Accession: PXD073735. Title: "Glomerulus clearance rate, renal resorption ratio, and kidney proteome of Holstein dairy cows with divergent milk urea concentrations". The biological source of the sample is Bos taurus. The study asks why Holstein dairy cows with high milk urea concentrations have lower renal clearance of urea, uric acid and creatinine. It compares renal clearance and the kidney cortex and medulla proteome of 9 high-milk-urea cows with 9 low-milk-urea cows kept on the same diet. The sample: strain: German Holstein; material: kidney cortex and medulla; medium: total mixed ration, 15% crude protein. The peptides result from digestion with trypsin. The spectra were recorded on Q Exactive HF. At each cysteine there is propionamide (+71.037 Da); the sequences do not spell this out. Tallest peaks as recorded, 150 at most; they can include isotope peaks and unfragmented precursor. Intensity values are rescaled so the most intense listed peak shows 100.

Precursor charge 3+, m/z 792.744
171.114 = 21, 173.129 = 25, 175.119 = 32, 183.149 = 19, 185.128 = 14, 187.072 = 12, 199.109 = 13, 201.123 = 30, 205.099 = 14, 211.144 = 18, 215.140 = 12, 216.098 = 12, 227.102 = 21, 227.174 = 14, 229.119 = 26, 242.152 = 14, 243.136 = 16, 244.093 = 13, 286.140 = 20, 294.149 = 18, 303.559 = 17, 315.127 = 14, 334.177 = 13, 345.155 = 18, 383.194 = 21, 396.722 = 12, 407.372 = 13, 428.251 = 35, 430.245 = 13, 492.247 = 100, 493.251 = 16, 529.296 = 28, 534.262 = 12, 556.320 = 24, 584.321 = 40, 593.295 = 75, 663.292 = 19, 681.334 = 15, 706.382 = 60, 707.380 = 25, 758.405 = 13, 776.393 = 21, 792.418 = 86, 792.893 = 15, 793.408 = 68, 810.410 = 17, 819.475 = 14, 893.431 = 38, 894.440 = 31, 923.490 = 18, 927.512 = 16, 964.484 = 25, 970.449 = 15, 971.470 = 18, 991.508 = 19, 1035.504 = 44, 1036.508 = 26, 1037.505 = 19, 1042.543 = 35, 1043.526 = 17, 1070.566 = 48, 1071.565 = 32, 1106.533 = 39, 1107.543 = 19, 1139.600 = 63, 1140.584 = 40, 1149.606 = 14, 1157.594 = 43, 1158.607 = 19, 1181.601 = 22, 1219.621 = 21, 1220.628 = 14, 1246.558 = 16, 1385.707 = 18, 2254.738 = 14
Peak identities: 294.149 y2 | 492.247 y4 | 593.295 y5 | 706.382 y6 | 819.475 y7 | 991.508 y9 | 1106.533 y10 | 1219.621 y11 | 171.114 b2 | 334.177 b3 | 584.321 b5 | 810.410 b7 | 923.490 b8 | 1070.566 b9 | 1157.594 b10 | 1385.707 b12 | 428.251 y4-CH4SO | 529.296 y5-CH4SO | 927.512 y9-CH4SO | 1042.543 y10-CH4SO | 1139.600 b10-H2O | 556.320 a5 | 173.129 int. SI-CO | 199.109 int. TP | 201.123 int. SI | 215.140 int. LT | 227.102 int. PE | 227.174 int. LL | 229.119 int. ID | 243.136 int. EL | 286.140 int. N(+0.98)GL | 493.251 y4 M+1 | 707.380 y6 M+1 | 1071.565 b9 M+1 | 1107.543 y10 M+1 | 1158.607 b10 M+1 | 1220.628 y11 M+1
Best match: GIYLHPELFSIDN(+0.98)GLLTPTM(+15.99)K (95%)
Modifications: deamidation on N13 and oxidation on M20
Formula: C109H170N24O33S
Bonds covered: 14 of 20
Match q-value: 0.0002
Species: Bos taurus
Precursor neutral mass: 2375.210 Da